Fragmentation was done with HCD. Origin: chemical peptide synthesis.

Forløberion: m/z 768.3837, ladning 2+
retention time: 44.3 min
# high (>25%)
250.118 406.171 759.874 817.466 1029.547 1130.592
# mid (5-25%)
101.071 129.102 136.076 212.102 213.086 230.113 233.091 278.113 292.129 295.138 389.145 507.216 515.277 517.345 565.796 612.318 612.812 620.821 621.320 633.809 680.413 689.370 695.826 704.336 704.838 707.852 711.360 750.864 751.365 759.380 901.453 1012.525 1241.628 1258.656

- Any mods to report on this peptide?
  No, none to report.

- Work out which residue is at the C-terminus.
  Lysine, written K.

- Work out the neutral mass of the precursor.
  The calculation (m/z − 1.00728) × 2 returns 1534.753 Da.

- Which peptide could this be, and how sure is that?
  NYQTPDHYTLRK
Reliability: secure, 99%

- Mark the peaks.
  imm Q (101.071) | y1-H2O (129.102) | imm Y (136.076) | internal QT-H2O (212.102) | internal PD (213.086) | internal QT (230.113) | a2 (250.118) | b2 (278.113) | internal YQ (292.129) | b3-NH3 (389.145) | b3 (406.171) | b4 (507.216) | y8^2 (515.277) | y4 (517.345) | y9^2 (565.796) | y10-H2O^2 (620.821) | y10-NH3^2 (621.320) | y5 (680.413) | y11^2 (711.360) | prec-H2O^2 (759.380) | prec-NH3^2 (759.874) | y6 (817.466) | y8-NH3 (1012.525) | y8 (1029.547) | y9 (1130.592) | y10-NH3 (1241.628) | y10 (1258.656)

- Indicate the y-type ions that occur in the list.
  y4, y5, y6, y8, y9, y10 and y11.

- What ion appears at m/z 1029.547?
  m/z 1029.547 is labelled y8, which refers to the last 8 residues (PDHYTLRK), charge 1+.

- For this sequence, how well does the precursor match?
  Theory gives m/z 768.3837; the error is then 0.0 ppm.